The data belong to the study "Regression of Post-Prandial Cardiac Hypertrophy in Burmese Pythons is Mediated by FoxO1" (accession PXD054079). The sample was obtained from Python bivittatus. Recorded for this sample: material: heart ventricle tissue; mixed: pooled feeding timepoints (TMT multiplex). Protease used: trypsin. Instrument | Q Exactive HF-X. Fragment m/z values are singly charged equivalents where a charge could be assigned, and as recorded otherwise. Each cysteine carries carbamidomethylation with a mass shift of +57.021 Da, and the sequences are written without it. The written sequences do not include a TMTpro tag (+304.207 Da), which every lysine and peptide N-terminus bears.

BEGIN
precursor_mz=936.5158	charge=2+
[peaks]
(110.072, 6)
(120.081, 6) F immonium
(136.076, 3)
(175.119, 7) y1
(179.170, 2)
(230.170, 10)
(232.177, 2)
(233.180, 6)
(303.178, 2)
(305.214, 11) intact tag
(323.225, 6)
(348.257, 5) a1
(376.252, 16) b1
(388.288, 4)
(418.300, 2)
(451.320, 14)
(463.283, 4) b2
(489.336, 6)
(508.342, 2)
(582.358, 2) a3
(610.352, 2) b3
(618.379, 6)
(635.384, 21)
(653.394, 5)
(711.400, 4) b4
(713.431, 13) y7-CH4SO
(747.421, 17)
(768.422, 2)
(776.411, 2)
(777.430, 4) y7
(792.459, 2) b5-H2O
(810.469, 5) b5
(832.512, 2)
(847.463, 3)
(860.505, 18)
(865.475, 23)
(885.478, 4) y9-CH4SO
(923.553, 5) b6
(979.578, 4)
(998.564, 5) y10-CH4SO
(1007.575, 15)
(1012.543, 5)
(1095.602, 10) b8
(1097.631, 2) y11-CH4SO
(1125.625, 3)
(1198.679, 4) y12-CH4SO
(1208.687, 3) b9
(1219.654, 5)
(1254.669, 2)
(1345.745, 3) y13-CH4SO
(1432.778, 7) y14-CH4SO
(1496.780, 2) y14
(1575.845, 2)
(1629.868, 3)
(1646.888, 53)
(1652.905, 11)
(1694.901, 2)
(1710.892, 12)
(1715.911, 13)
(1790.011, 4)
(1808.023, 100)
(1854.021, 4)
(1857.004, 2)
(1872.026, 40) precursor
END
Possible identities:
1. ASFTVLGDILGTAM(+15.99)R, high
Elemental formula: C76[13C]7H139N19[15N]2O25S; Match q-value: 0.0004; Protein: Ovostatin-like isoform X1 (LOC103050633, A0A9F3QRM0); Location: 927-941; Neutral mass: 1871.017 Da